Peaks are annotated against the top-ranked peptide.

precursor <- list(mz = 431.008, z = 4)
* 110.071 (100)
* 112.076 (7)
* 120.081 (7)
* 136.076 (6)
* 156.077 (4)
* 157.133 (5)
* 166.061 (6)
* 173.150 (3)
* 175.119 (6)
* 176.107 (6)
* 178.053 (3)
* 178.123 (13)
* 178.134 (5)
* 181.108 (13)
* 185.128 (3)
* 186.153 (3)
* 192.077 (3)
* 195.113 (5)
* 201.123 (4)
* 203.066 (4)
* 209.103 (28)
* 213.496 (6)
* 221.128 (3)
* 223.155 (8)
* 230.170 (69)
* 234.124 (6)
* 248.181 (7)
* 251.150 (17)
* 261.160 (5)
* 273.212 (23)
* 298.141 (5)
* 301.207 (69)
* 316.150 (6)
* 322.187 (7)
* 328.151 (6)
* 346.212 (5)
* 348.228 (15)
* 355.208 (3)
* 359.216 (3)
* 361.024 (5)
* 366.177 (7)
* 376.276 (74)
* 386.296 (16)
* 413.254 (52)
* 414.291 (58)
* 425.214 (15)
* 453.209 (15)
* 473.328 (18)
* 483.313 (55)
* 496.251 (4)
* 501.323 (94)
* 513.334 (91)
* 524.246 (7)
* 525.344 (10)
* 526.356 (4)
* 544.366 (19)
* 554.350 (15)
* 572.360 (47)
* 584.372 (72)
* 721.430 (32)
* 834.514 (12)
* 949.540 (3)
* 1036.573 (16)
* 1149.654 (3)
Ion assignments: H immonium 110.07 | int(AL-CO) 157.13 | int(HA-CO) 181.11 | int(AL) 185.13 | int(LS) 201.12 | int(SD) 203.07 | int(HA) 209.10 | int(LH-CO) 223.16 | tag ion 230.17 | int(LH) 251.15 | a1 273.21 | int(LSD-H2O) 298.14 | b1 301.21 | int(LSD) 316.15 | int(LHA) 322.19 | int(DLH) 366.18 | y1 376.28 | a2 386.30 | b2 414.29 | int(SDLH) 453.21 | a3 473.33 | b3-H2O 483.31 | b3 501.32 | y2 513.33 | a4 544.37 | b4-H2O 554.35 | b4 572.36 | y3 584.37 | y4 721.43 | y5 834.51 | y6 949.54 | y7 1036.57 | y8 1149.65
Sequence: [TMT6plex]-ALSALSDLHAHK[TMT6plex]
Confidence: confident, 99%
Modifications: a TMT 6/10/11-plex tag on the N-terminus and a TMT 6/10/11-plex tag on K12
Calculated monoisotopic mass: 1720.0037 Da
Backbone bonds with an ion: 11 of 11
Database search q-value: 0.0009
From protein: Hemoglobin subunit alpha (HBA1, P69905)
Residues the ladder does not order: none

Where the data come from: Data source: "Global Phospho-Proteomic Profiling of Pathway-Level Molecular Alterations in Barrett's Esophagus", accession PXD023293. The sample was sourced from Homo sapiens. Sample details: material: esophageal biopsy; multiplexed: Barrett's esophagus, paired adjacent normal and non-Barrett's control biopsies. Digestion of the proteins employed trypsin. Measurements were performed with Q Exactive HF-X as the instrument. Note that fragments of known charge are reported as if singly charged.